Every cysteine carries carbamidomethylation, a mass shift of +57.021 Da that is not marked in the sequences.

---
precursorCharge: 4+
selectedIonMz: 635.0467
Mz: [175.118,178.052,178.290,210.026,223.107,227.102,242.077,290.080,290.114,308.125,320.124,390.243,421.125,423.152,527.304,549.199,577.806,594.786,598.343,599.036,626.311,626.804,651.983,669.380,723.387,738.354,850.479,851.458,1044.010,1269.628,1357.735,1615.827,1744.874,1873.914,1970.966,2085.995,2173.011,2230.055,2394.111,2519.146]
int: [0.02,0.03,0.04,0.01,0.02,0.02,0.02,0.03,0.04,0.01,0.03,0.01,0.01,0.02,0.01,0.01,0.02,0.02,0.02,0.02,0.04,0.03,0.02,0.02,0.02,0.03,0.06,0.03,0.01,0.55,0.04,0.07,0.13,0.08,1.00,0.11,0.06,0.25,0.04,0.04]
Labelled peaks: {"175.118": "y1", "390.243": "y3", "527.304": "y4", "598.343": "y5", "669.380": "y6", "1357.735": "y11", "1615.827": "y13", "1744.874": "y14", "1873.914": "y15", "1970.966": "y16", "2085.995": "y17", "2173.011": "y18", "2230.055": "y19", "599.036": "y20++++", "308.125": "b3", "290.114": "b3-H2O", "549.199": "b6-H2O", "227.102": "int(PE)", "423.152": "int(YGSD)"}
Proposed peptide: GSYGSDPEEEEYRQQLAAHSKR (0.99)
Modifications: none | Formula: C106H161N33O40 | Calculated monoisotopic mass: 2536.1579 Da | Error: -0.1 ppm | Cleavages seen: 14 of 21 | Source protein: Tight junction protein 2 (Tjp2, Q9Z0U1) | Observed mass: 2536.158 Da

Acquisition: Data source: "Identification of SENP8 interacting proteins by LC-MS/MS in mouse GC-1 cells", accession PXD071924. Organism of origin: Mus musculus. Conditions of this sample: strain: GC-1 spermatogonial cell line; material: cell lysate; genotype: Flag-SENP8 overexpression; extract: anti-Flag immunoprecipitation, in-gel digest. Digestion was done with trypsin. The mass spectrometer was Orbitrap Fusion Lumos. The software merged each recognised isotope cluster into one peak at charge 1.